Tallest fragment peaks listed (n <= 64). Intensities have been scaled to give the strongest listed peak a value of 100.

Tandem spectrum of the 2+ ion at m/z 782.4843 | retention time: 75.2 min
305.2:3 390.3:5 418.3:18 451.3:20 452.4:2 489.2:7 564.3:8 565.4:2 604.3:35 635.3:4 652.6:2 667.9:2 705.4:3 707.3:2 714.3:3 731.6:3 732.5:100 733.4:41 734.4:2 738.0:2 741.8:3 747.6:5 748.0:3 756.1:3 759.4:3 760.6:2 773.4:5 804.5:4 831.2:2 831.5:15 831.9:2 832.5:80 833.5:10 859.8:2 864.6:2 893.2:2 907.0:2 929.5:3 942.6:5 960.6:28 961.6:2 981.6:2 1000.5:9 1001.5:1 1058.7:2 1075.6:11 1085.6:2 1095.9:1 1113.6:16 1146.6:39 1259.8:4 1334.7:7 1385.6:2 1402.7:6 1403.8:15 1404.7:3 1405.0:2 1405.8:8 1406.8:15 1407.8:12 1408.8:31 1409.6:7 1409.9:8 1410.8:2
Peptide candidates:
1. (tmtpro)-IADEVPALK(tmtpro), 99%
PTMs: a TMTpro tag on the N-terminus and a TMTpro tag on K9; Calculated monoisotopic mass: 1562.9529 Da; Mass error: +0.7 ppm; Share of listed intensity explained: 67%; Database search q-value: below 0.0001; Species: Streptomyces formicae; Observed mass: 1562.954 Da; Order taken from the database: none
Fragment annotation:
451.3: y1
564.3: y2
635.3: y3
732.5: y4
831.5: y5
960.6: y6
1075.6: y7
1146.6: y8
418.3: b1
489.2: b2
604.3: b3
832.5: b5
929.5: b6
1000.5: b7
1113.6: b8
942.6: y6-H2O
1058.7: y7-NH3
390.3: a1
705.4: a4
804.5: a5
1085.6: a8
773.4: precursor-H2O++
452.4: y1 isotope
565.4: y2 isotope
833.5: b5 isotope
961.6: y6 isotope
1001.5: b7 isotope

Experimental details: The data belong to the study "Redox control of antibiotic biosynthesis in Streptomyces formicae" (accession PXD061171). Organism: Streptomyces formicae. Sample conditions: material: whole-cell biomass; medium: SFM agar; time: 5 days growth. The peptides result from digestion with trypsin. Acquired on Orbitrap Eclipse with CID. Fragments were measured at unit resolution, so match them within 0.5 m/z.